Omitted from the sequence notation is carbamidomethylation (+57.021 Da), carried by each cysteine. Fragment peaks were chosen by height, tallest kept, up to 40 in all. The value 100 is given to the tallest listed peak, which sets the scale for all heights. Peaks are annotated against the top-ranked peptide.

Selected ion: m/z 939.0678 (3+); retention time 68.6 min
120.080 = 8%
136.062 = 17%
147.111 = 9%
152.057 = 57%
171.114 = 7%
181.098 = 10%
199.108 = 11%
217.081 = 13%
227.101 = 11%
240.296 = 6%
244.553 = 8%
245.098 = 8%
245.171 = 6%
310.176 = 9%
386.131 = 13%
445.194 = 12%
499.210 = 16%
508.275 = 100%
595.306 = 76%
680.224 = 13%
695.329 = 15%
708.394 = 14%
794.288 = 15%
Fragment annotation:
| m/z | ion |
|---|---|
| 147.11 | y(1)+ |
| 310.18 | y(2)+ |
| 508.28 | y(4)+ |
| 595.31 | y(5)+ |
| 708.39 | y(6)+ |
| 386.13 | b(4)-H3PO4+ |
| 499.21 | b(5)-H3PO4+ |
| 680.22 | b(6)-H2O+ |
| 794.29 | b(7)-NH3+ |
| 171.11 | int. PT-CO |
| 181.10 | int. PT-H2O |
| 199.11 | int. PT |
| 217.08 | int. SE |
| 445.19 | int. SELD |
| 120.08 | imm. F |
Interpretation: S[Phospho]NSDITISELDVDSFDECISPTYK [0.45]; or SNS[Phospho]DITISELDVDSFDECISPTYK [0.40]
Localization is not certain.

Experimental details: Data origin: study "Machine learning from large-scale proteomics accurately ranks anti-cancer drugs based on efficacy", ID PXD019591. Material from Homo sapiens was analysed. Recorded for this sample: material: cancer cell line. Proteins were cut into peptides with trypsin. The data come from Q Exactive Plus.